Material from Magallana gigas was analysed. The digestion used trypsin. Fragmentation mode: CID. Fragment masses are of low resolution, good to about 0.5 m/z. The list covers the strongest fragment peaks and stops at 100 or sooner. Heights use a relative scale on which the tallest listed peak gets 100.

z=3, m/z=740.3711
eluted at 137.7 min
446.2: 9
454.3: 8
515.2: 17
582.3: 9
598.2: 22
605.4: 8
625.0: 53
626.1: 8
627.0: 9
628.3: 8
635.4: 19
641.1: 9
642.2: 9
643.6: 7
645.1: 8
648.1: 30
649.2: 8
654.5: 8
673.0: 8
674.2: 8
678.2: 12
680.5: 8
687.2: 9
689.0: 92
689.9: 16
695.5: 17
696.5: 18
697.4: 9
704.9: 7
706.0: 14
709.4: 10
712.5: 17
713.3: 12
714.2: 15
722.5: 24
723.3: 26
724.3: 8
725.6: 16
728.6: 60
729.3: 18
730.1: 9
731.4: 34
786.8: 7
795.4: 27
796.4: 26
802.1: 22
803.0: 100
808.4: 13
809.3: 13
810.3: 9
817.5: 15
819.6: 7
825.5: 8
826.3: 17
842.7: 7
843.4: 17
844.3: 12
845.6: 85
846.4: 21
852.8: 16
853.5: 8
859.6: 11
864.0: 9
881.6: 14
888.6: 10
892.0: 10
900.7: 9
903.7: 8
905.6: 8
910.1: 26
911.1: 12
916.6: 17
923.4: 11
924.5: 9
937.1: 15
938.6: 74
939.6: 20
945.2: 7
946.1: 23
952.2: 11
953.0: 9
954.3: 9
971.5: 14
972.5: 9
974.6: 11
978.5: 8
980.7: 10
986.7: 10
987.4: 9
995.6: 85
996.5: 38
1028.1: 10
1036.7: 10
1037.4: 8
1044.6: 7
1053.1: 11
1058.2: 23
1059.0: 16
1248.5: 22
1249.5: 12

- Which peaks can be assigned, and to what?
  y3 = 446.2, y5 = 648.1, y6 = 795.4, y7 = 923.4, y10 = 1248.5, y10++ = 625.0, y11++ = 689.0, y13++ = 802.1, y14++ = 845.6, y15++ = 910.1, y16++ = 938.6, y17++ = 995.6, y18++ = 1053.1, b8 = 843.4, b14++ = 786.8, b17++ = 980.7, b9 or b17-H2O++ = 971.5, y5 iso1 = 649.2, b8 iso1 = 844.3, y10 iso1 = 1249.5

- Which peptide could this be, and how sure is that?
  #1 NDNGESLLKPDIQFSDWIK, probability 0.99